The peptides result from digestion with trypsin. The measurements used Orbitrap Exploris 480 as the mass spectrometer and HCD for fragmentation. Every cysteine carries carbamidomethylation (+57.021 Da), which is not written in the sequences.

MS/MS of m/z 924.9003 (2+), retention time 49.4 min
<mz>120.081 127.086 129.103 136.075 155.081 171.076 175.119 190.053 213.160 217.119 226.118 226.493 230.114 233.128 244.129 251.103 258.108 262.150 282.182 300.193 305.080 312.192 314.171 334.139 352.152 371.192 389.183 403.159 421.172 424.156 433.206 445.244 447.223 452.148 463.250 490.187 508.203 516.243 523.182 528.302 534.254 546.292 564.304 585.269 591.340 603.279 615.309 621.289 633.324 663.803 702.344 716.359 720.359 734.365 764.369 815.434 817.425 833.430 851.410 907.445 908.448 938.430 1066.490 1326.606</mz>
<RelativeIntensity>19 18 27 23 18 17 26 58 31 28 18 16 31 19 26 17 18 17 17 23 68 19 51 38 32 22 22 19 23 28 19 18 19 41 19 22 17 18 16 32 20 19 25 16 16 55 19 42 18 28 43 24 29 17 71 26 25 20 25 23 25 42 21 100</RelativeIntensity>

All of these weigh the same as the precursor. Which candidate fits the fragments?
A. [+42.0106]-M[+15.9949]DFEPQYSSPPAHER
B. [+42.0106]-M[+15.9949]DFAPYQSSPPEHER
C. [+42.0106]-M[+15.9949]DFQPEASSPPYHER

B, [+42.0106]-M[+15.9949]DFAPYQSSPPEHER. Match counts for b and y ions: 4 for A, 10 for B and 4 for C.

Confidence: 0.99
Peak identities: y11 1326.606, y6 764.369, b2 305.080, b1 190.053, y8 938.430, b3 452.148, internal DFA 334.139, y11(2+) 663.803, a3 424.156, y1 175.119, Y immonium 136.075, internal PYQ 389.183, y9 1066.490, F immonium 120.081, b4 523.182